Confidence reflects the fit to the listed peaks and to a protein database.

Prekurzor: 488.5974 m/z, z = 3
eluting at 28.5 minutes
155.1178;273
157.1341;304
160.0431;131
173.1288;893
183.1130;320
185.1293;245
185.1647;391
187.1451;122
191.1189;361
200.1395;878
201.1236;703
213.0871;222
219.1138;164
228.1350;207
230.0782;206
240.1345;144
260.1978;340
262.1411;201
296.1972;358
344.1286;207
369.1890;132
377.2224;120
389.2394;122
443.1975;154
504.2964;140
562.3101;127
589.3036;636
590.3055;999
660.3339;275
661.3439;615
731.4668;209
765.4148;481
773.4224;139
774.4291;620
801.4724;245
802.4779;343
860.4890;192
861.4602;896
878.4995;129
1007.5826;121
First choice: NINDFETLKELK
Posterior probability: 0.90
Theoretical neutral mass: 1462.7668 Da
Share of listed intensity explained: 15%
Backbone bonds with an ion: 5 of 11
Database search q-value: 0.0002
Neutral mass: 1462.770 Da
Peak labels: y2 260.1978, y3 389.2394, y6 731.4668, y8 1007.5826, y8(2+) 504.2964, b2 228.1350, a2 200.1395

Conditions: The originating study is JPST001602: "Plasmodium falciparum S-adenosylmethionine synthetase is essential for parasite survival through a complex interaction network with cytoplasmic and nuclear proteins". The proteins had been digested by trypsin. For these spectra the fragmentation method was HCD.